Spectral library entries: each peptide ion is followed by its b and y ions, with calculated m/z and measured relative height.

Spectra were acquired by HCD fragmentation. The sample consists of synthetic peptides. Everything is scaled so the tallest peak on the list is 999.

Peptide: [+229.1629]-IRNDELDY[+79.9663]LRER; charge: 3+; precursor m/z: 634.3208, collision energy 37
175.119 320 y1+
230.635 30 y3++
250.181 70 b2++
287.177 40 y4++
304.162 110 y2+
307.203 60 b3++
343.254 40 b1+
364.716 999 b4++
408.692 210 y5++
429.238 210 b5++
460.263 20 y3+
466.205 30 y6++
485.780 60 b6++
499.355 20 b2+
522.747 60 y7++
543.293 380 b7++
573.347 20 y4+
587.269 70 y8++
613.398 10 b3+
644.782 10 y9++
664.808 50 b8++
721.350 10 b9++
728.425 70 b4+
799.401 40 b10++
816.376 90 y5+
857.468 20 b5+
863.922 50 b11++
931.403 30 y6+
1044.487 30 y7+
1085.579 40 b7+
1173.530 30 y8+

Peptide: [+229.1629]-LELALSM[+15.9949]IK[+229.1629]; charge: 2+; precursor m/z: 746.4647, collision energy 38
343.254 696 b1+
376.276 848 y1+
472.297 999 b2+
489.360 272 y2+
585.381 454 b3+
636.395 30 y3+
656.418 605 b4+
723.427 61 y4+
769.502 272 b5+
856.534 182 b6+
907.548 30 y6+

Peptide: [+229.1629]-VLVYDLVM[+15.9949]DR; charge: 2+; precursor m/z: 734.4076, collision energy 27
175.119 689 y1+
290.146 30 y2+
329.239 679 b1+
437.181 40 y3+
442.323 340 b2+
536.250 60 y4+
541.391 350 b3+
649.334 999 y5+
704.454 100 b4+
764.361 100 y6+
819.481 999 b5+
927.424 210 y7+
932.565 140 b6+
1026.492 160 y8+
1139.577 290 y9+
1293.696 190 b9+

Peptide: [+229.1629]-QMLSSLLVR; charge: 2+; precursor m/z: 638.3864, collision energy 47
175.119 999 y1+
274.187 130 y2+
358.229 649 b1+
387.271 100 y3+
489.269 519 b2+
500.355 60 y4+
602.353 290 b3+
674.420 100 y6+
689.385 280 b4+
776.417 490 b5+
787.504 70 y7+
889.501 140 b6+
918.544 100 y8+
1002.586 30 b7+

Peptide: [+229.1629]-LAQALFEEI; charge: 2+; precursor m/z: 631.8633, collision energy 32
132.102 120 y1+
261.145 60 y2+
343.254 40 b1+
390.187 30 y3+
414.291 50 b2+
542.350 170 b3+
613.387 659 b4+
726.471 999 b5+
873.540 330 b6+
1002.582 290 b7+
1131.625 60 b8+

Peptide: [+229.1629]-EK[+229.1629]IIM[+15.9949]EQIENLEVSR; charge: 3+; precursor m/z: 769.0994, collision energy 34
175.119 360 y1+
262.151 140 y2+
358.739 350 b2++
359.213 110 b1+
361.219 340 y3+
415.281 799 b3++
471.823 999 b4++
490.262 180 y4+
545.341 260 b5++
603.346 120 y5+
609.862 260 b6++
673.891 500 b7++
716.471 130 b2+
717.389 370 y6+
730.433 180 b8++
794.955 160 b9++
829.555 80 b3+
846.432 460 y7+
851.976 160 b10++
908.518 50 b11++
942.639 40 b4+
959.516 250 y8+
973.039 40 b12++
974.043 20 y14++
1066.090 40 b14++
1087.574 130 y9+
1216.617 140 y10+